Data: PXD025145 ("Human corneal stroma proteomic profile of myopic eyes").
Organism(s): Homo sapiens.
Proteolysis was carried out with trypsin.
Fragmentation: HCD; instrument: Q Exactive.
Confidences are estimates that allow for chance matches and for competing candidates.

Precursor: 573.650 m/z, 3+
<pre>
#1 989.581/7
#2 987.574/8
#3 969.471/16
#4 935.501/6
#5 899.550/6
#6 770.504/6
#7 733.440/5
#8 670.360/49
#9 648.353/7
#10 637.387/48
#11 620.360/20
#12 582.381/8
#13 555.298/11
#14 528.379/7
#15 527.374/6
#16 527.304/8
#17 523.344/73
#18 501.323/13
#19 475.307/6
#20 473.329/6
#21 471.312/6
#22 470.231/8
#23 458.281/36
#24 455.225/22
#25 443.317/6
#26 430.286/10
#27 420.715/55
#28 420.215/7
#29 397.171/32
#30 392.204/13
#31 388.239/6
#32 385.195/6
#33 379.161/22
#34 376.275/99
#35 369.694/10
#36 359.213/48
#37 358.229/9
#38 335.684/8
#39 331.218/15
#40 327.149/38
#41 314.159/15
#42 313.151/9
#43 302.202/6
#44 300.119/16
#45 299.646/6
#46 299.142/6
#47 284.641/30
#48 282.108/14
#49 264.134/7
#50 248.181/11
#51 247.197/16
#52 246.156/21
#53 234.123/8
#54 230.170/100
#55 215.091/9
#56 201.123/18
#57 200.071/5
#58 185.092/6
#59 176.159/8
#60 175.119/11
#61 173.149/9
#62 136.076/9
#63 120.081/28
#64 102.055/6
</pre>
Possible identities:
- (tmt)-EVDPPSDLNFK(tmt) (99%)
Elemental formula: C72[13C]8H125N15[15N]2O24 | Intensity explained: 56% | Bonds covered: 7 of 10 | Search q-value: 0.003 | Species: Homo sapiens | Precursor neutral mass: 1717.928 Da | Cleavage: one end was not made by the enzyme | Residues the ladder does not order: D3-P4, P5-D7
Identified fragments:
| m/z | ion |
|---|---|
| 102.055 | imm. E |
| 120.081 | imm. F |
| 185.092 | internal PS |
| 230.170 | intact tag |
| 282.108 | internal PSD-H2O |
| 300.119 | internal PSD |
| 331.218 | a1 |
| 359.213 | b1 |
| 376.275 | y1 |
| 397.171 | internal DPPS |
| 430.286 | a2 |
| 458.281 | b2 |
| 523.344 | y2 |
| 555.298 | b3-H2O |
| 620.360 | y3-NH3 |
| 637.387 | y3 |
| 670.360 | b4 |
| 733.440 | y4-NH3 |
| 935.501 | y6-NH3 |
| 969.471 | b7 |